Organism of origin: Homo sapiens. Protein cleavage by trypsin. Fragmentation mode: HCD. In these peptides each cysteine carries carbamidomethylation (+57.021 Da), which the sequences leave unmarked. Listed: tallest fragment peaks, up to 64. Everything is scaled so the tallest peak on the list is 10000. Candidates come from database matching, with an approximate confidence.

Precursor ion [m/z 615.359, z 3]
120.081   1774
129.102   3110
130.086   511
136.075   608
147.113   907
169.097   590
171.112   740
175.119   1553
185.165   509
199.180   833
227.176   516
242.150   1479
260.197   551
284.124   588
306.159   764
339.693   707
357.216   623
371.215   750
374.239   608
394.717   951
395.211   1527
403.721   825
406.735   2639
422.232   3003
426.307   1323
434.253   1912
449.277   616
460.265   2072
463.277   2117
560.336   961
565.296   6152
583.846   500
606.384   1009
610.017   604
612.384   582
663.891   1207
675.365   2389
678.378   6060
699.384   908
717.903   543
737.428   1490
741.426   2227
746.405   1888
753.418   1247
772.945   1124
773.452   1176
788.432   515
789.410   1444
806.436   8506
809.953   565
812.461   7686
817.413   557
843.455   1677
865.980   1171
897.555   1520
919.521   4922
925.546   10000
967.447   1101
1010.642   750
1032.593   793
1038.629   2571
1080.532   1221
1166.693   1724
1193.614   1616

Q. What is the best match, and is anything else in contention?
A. ILRTQEAIIQIMKMR
Match probability: 99%
Alternative assignments: n/a

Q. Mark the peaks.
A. 175.12: y1, 199.18: a2, 227.18: b2, 242.15: int. IQ, 306.16: y2, 339.69: y5(2+), 371.22: b6(2+), 395.21: y6-NH3(2+), 403.72: y6(2+), 406.74: b7(2+), 434.25: y3, 460.27: y7(2+), 463.28: b8(2+), 565.30: y4, 583.85: b10(2+), 612.38: b5, 678.38: y5, 741.43: b6, 789.41: y6-NH3, 806.44: y6, 812.46: b7, 897.56: a8, 919.52: y7, 925.55: b8, 1038.63: b9, 1166.69: b10

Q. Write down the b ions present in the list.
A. b2, b5, b6, b7, b8, b9 and b10.

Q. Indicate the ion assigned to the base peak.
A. The m/z 925.546 peak is b8, meaning the first 8 residues (ILRTQEAI), charge 1+.

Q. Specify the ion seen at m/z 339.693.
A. The annotation at m/z 339.693 is y5(2+), which stands for the last 5 residues (IMKMR), charge 2+.